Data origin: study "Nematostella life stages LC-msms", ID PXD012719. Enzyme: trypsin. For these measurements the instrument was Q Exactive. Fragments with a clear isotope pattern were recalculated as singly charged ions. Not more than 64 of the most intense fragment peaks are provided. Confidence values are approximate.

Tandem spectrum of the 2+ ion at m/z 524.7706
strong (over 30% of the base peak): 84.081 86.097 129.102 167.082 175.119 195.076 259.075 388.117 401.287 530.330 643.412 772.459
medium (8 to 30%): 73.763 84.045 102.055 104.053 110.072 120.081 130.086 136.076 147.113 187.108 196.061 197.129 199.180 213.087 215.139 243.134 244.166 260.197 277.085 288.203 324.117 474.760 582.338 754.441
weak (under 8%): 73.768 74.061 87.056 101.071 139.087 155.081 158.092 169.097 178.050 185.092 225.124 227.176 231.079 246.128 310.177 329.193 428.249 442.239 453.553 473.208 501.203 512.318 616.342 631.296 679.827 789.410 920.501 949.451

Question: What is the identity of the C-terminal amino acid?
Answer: Arginine, written R.

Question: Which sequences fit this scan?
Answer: EM(+15.99)ELELIR
Chance of being right: 0.99

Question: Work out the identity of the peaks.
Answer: 86.097 immonium L/I, 259.075 b2-H2O+, 530.330 y4+, 772.459 y6+, 388.117 b3-H2O+, 175.119 y1+, 401.287 y3+, 643.412 y5+, 288.203 y2+, 102.055 a1+, 84.045 immonium E-H2O, 213.087 b2-CH4SO+, 199.180 int LI-CO, 754.441 y6-H2O+, 243.134 int EL, 277.085 b2+, 215.139 int EL-CO, 104.053 immonium M, 227.176 int LI, 512.318 y4-H2O+, 501.203 b4-H2O+, 225.124 int EL-H2O, 158.092 y1-NH3+